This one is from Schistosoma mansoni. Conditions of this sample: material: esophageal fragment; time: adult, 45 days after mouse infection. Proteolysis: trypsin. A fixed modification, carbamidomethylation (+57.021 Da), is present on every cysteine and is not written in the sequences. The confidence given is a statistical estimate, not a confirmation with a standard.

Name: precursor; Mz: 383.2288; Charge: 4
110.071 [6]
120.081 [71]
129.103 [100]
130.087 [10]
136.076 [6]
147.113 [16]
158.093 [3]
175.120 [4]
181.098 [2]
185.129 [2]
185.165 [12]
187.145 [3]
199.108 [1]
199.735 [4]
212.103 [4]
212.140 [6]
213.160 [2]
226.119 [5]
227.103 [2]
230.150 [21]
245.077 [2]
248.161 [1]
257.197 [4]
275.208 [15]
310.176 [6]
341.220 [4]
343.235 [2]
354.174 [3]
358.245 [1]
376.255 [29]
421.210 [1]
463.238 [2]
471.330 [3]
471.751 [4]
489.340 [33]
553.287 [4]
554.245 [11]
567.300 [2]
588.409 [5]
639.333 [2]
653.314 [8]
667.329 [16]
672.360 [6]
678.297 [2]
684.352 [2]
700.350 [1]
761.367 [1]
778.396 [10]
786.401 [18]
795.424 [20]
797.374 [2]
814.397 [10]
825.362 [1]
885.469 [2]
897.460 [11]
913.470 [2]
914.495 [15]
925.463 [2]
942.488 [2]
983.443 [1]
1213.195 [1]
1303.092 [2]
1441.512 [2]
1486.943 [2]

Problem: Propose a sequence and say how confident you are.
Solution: KNANRPNFVITKK (almost certain, 99%)

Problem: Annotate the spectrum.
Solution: 147.113 y1; 275.208 y2; 376.255 y3; 489.340 y4; 588.409 y5; 795.424 b7; 942.488 b8; 471.751 b8++; 129.103 y1-H2O; 130.087 y1-NH3; 257.197 y2-H2O; 358.245 y3-H2O; 471.330 y4-H2O; 226.119 b2-NH3; 567.300 b5-NH3; 778.396 b7-NH3; 925.463 b8-NH3; 463.238 b8-NH3++; 914.495 a8; 185.165 int. VI-CO; 212.103 int. PN; 212.140 int. TK-H2O; 213.160 int. VI; 230.150 int. TK; 343.235 int. ITK; 120.081 imm(F)

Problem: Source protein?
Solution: Troponin t, invertebrate, putative (A0A5K4EZE2), residues 130 to 142; number of other genes with the same peptide: 1.

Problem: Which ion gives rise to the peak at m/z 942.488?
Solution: m/z 942.488 is assigned as b8, that is, the first 8 residues (KNANRPNF), charge 1+.